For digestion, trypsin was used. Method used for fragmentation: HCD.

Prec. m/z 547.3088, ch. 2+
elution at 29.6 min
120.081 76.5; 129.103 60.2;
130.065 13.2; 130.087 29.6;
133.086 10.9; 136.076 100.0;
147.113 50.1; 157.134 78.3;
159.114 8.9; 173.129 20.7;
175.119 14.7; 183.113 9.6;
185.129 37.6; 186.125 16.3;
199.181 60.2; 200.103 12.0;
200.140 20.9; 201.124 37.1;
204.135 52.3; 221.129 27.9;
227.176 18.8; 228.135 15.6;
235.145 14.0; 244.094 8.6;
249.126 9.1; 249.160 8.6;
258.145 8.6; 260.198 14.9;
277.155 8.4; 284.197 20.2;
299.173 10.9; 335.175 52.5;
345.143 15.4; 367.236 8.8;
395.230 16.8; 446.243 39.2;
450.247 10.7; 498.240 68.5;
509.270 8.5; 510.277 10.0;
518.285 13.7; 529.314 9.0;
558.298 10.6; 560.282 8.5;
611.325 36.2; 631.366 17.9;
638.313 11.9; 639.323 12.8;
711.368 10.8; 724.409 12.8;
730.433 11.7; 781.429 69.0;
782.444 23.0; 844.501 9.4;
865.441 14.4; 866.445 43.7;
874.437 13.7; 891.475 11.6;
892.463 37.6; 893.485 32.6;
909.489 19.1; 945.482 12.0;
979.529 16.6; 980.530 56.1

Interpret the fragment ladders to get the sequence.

With a charge of 2+, the precursor at m/z 547.3088 amounts to 1092.603 Da as a neutral molecule.

Beginning at water plus a proton (19.018), read the y ions from the C-terminus:
y1 147.113: +128.095 = K
y2 204.135: +57.022 = G
y3 335.175: +131.040 = M
y4 498.240: +163.065 = Y
y5 611.325: +113.085 = L/I
y6 724.409: +113.084 = L/I
y7 781.429: +57.020 = G
y8 909.489: +128.060 = Q
y9 980.530: +71.041 = A
Gap between the last y ion and the whole peptide (MH+): 113.08 = L/I

Peptide: LAQGLLYMGK | calculated mass: 1092.600 Da. These steps cannot tell L from I.

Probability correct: 99%
Peak labels: 129.103 (y1-H2O) | 130.087 (y1-NH3) | 136.076 (immonium Y) | 147.113 (y1) | 157.134 (a2) | 185.129 (b2) | 186.125 (y2-H2O) | 199.181 (internal LL-CO) | 200.103 (internal AQ) | 204.135 (y2) | 227.176 (internal LL) | 249.160 (internal LY-CO) | 277.155 (internal LY) | 284.197 (internal GLL) | 299.173 (internal QGL) | 335.175 (y3) | 498.240 (y4) | 611.325 (y5) | 724.409 (y6) | 781.429 (y7) | 892.463 (y8-NH3) | 909.489 (y8) | 980.530 (y9)